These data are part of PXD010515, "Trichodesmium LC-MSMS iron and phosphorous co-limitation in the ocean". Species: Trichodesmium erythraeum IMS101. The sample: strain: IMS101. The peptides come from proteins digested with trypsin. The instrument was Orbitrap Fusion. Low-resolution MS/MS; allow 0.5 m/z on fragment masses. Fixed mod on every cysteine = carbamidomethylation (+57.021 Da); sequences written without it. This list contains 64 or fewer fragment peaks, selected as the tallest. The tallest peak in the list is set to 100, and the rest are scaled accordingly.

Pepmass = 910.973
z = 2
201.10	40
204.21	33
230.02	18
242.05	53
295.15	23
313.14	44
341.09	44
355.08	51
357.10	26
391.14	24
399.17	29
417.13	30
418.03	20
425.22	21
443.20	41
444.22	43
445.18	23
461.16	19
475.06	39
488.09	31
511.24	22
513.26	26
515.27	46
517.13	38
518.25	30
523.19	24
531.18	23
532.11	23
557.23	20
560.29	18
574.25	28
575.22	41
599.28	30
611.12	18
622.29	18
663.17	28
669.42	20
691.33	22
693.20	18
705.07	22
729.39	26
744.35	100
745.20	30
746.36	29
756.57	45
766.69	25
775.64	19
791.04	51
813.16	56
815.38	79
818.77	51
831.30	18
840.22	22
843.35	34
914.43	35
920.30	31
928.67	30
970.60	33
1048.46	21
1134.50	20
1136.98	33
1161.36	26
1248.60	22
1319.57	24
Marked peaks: 204.21 y2 +GK | 518.25 y5 +QSV | 815.38 y8 +APE | 914.43 y9 +V | 1134.50 y11 +GY | 242.05 b3-H2O | 341.09 b4-H2O | 511.24 b6-H2O | 669.42 b8-H2O | 444.22 a5 | 744.35 y7 or b9
Top candidate: TGTVIGSAGYVAPEQSVGK (fairly confident, 90%)
Modified residues: none; Molecular formula: C79H129N21O28; Intensity explained: 24%; Cleavages seen: 5 of 18; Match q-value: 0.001; Protein: Serine/threonine protein kinase (Tery_4351, Q10WN1); Position in protein: 202-220; Measured neutral mass: 1819.931 Da